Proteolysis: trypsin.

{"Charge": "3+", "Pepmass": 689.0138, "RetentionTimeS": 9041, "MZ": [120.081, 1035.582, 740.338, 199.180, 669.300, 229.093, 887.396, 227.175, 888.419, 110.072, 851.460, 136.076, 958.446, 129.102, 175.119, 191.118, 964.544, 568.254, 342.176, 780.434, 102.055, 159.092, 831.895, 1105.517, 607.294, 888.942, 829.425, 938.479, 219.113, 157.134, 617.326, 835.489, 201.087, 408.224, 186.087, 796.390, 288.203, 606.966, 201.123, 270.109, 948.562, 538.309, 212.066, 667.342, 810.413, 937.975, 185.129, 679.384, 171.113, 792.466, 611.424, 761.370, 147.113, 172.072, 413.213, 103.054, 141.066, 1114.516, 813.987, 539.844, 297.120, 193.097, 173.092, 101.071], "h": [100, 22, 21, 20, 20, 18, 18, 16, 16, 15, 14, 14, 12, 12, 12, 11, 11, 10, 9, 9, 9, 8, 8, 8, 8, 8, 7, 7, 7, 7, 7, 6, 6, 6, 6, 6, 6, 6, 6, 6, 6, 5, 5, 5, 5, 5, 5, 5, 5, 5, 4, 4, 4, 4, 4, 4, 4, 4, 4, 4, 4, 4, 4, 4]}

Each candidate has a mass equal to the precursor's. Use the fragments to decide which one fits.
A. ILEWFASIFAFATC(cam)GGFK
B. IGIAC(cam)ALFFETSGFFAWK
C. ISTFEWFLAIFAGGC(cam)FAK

A, i.e. ILEWFASIFAFATC(cam)GGFK. Matched b and y fragment ions: 8 for A, 2 for B and 2 for C.

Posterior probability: 0.99
What each peak is: {"y1+": 147.113, "y4+": 408.224, "y5+": 568.254, "y6+": 669.300, "y7+": 740.338, "y9+": 958.446, "y10+": 1105.517, "b2+": 227.175, "y1-H2O+": 129.102, "b7-H2O+": 829.425, "a2+": 199.180, "internal AT": 173.092, "internal FA-CO": 191.118, "internal SI": 201.123, "internal FA": 219.113, "immonium E": 102.055, "immonium F": 120.081, "immonium W": 159.092}